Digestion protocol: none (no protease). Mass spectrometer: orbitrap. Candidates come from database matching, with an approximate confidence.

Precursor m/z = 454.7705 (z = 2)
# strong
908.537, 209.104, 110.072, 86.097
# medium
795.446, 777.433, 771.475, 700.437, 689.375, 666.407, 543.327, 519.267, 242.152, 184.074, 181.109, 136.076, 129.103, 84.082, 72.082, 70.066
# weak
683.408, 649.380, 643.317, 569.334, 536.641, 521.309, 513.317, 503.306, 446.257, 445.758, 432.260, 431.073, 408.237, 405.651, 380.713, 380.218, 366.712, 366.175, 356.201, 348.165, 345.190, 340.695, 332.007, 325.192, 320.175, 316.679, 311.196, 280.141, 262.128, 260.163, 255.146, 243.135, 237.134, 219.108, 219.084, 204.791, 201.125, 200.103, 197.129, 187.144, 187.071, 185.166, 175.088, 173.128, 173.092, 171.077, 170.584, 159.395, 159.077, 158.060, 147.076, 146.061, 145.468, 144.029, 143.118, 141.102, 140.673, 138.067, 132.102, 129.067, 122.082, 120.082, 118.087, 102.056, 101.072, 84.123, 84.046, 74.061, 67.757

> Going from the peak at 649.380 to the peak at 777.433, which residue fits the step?
The difference is 128.053, which corresponds to glutamine (Q), residue mass 128.059.

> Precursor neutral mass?
907.526 Da, where the mass equals 2 times (m/z − 1.00728).

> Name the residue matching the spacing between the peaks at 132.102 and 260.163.
Measured gap 128.061 versus residue mass 128.059: a match to glutamine (Q).

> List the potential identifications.
#1 HAAKLGAQL (99%)

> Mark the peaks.
908.54 (precursor), 110.07 (immonium H), 86.10 (immonium L/I), 209.10 (b2), 84.08 (immonium K-NH3), 771.48 (y8), 700.44 (y7), 181.11 (a2), 777.43 (b8), 242.15 (y2-H2O), 101.07 (immonium Q), 446.26 (precursor-NH3^2+), 243.14 (y2-NH3), 84.05 (immonium Q-NH3), 132.10 (y1), 503.31 (b5-H2O), 649.38 (b7), 380.71 (b8-NH3^2+), 280.14 (b3), 325.19 (b7^2+), 316.68 (b7-NH3^2+), 262.13 (b3-H2O), 380.22 (b8-H2O^2+), 683.41 (y7-NH3), 260.16 (y2), 408.24 (b4)